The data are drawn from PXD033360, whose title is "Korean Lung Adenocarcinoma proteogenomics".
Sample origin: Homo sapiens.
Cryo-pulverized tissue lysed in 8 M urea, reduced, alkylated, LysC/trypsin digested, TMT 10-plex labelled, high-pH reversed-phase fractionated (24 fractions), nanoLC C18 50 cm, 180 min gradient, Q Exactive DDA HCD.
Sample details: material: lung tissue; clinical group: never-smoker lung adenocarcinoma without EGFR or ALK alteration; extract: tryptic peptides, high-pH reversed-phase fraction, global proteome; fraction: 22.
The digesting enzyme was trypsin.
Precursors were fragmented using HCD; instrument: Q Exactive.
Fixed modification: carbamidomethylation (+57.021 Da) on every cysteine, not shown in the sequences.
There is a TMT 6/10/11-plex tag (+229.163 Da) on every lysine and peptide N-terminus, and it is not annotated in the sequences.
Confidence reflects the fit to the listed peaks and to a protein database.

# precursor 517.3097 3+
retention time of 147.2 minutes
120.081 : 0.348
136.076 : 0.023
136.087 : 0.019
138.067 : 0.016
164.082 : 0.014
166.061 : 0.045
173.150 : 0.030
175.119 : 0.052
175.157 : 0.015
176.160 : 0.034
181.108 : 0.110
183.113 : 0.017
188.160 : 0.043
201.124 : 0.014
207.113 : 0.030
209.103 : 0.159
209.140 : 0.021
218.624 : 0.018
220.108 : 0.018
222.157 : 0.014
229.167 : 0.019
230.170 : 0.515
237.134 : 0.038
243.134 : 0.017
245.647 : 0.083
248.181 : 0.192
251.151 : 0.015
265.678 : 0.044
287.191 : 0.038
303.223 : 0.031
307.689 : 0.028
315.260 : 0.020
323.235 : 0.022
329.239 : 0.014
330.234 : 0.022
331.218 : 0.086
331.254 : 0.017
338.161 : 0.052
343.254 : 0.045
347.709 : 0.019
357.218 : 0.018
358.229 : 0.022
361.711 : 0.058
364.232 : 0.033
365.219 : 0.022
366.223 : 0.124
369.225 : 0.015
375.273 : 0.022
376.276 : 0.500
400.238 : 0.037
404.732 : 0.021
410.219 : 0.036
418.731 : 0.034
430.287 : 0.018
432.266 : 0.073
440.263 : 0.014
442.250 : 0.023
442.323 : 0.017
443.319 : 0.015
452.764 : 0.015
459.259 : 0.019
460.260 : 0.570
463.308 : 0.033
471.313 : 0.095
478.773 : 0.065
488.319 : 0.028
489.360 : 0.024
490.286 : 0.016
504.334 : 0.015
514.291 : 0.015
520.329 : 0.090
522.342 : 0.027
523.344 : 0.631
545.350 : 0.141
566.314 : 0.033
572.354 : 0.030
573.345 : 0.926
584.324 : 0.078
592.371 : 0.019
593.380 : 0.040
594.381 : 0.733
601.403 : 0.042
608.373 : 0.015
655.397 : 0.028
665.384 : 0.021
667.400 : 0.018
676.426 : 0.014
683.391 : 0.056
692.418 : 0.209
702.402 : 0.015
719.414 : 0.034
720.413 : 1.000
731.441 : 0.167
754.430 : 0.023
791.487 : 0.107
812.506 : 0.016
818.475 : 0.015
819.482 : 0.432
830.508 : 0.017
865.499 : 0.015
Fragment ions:
- 120.081: imm. F
- 181.108: internal HA-CO
- 209.103: internal HA
- 209.140: internal VH-CO
- 230.170: cleaved tag
- 237.134: internal VH
- 243.134: internal EL
- 303.223: a1
- 331.218: b1
- 366.223: y4^2+
- 376.276: y1
- 432.266: a2
- 442.250: b2-H2O
- 460.260: b2
- 478.773: b6^2+
- 514.291: b7^2+
- 523.344: y2
- 545.350: a3
- 573.345: b3
- 594.381: y3
- 692.418: a4
- 702.402: b4-H2O
- 720.413: b4
- 731.441: y4
- 791.487: a5
- 819.482: b5
- 830.508: y5
Peptide call: TELFVHAFK
Reliability: confident
Modifications: only the fixed ones | Formula: C69[13C]8H118N14[15N]2O17 | Precursor error: +0.2 ppm | Intensity explained: 76% | Cleavages seen: 8 of 8 | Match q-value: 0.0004 | Protein: Inositol polyphosphate 4-phosphatase type II (INPP4B, O15327) | Position in protein: 454-462 | Taxon: Homo sapiens | Measured neutral mass: 1548.907 Da